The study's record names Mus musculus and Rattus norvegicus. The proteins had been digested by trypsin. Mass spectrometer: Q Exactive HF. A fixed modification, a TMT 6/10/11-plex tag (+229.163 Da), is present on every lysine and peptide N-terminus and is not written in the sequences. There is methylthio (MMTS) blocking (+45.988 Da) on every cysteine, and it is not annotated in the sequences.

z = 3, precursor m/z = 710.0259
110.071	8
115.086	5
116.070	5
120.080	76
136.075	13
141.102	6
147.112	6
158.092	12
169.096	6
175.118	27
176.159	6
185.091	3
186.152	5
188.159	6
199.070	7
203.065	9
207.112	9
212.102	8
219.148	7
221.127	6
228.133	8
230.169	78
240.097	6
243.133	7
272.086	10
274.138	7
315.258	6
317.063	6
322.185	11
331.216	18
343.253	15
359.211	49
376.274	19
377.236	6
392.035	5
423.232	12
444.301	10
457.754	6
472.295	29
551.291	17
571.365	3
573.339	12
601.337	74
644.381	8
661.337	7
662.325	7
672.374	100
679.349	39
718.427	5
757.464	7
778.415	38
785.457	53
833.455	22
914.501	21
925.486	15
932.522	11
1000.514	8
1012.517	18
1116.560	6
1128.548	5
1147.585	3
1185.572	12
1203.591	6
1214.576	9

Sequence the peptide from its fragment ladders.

The precursor's neutral mass is 2127.056 Da, given m/z 710.0259 and charge 3+.

Take water plus a proton (19.018) as the start and read the y series from the C-terminus:
y1 175.118: +156.100 = R
y2 322.185: +147.067 = F
y3 423.232: +101.047 = T
y4 551.291: +128.059 = Q
y5 679.349: +128.058 = Q
y6 778.415: +99.066 = V
y7 925.486: +147.071 = F
y8 1012.517: +87.031 = S
y10 1214.576: +202.059 = a gap, perhaps A + M, or D + S
Going from the last y ion to the whole peptide (MH+): 913.49 = an open gap

b series, N-terminal residue first, counted from a proton (1.007):
b1 359.211: +358.204 = E with the terminal +229.16
b2 472.295: +113.084 = L/I
b3 601.337: +129.042 = E
b4 672.374: +71.037 = A
b5 785.457: +113.083 = L/I
b6 914.501: +129.044 = E
b8 1116.560: +202.059 = a gap, perhaps A + M, or D + S
b9 1203.591: +87.031 = S

The steps fix ELEALE<202.059>SFVQQTFR, where a mass stands for residues that they leave open. Leu and Ile weigh the same, so both are written L.

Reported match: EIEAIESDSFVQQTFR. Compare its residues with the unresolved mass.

202.059 = SD (calculated 202.059)
The whole peptide comes to 2127.069 Da, against 2127.056 measured.

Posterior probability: 0.99
Fragment ions: 120.080 -> imm. F, 158.092 -> y1-NH3, 175.118 -> y1, 203.065 -> internal SD, 228.133 -> internal VQ, 230.169 -> intact tag, 243.133 -> internal IE, 322.185 -> y2, 331.216 -> a1, 359.211 -> b1, 423.232 -> y3, 444.301 -> a2, 472.295 -> b2, 551.291 -> y4, 573.339 -> a3, 601.337 -> b3, 644.381 -> a4, 661.337 -> y5-H2O, 662.325 -> y5-NH3, 672.374 -> b4, 679.349 -> y5, 757.464 -> a5, 778.415 -> y6, 785.457 -> b5, 914.501 -> b6, 925.486 -> y7, 1012.517 -> y8, 1116.560 -> b8, 1185.572 -> b9-H2O, 1203.591 -> b9, 1214.576 -> y10